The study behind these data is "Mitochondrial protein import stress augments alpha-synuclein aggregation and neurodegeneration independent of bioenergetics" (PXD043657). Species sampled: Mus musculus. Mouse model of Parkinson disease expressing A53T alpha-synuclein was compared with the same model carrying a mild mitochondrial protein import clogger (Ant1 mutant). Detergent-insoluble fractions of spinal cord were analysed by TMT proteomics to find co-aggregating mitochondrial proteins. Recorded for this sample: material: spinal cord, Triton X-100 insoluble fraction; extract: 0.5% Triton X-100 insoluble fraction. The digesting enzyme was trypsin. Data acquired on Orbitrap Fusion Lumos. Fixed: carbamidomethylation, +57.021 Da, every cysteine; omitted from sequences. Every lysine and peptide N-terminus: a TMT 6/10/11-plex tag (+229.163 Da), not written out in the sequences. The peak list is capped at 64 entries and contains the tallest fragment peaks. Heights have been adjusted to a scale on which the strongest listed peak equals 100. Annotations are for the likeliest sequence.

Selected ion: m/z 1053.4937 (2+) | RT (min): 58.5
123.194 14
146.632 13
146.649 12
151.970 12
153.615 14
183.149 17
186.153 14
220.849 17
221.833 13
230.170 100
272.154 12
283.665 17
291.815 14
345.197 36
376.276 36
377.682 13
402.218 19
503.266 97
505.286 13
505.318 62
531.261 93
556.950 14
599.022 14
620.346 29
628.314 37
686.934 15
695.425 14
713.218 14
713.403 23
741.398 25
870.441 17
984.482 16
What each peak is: y1 +K (376.276), y2 +E (505.318), y3 +D (620.346), b1 +D (345.197), b2 +G (402.218), b3 +E (531.261), b4 +P (628.314), b5 +I (741.398), b6 +E (870.441), b7 +N (984.482), a3 (503.266), a5 (713.403), intact tag (230.170)
Assignment: DGEPIENEEEDDEK [firm]
Molecular formula: C81[13C]8H138N18[15N]2O38
Monoisotopic mass: 2104.9690 Da
Error: +1.8 ppm
Cleavages seen: 10 of 13
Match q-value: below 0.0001
From protein: Neural cell adhesion molecule 1 (Ncam1, P13595)
Location: 250-263
Precursor neutral mass: 2104.973 Da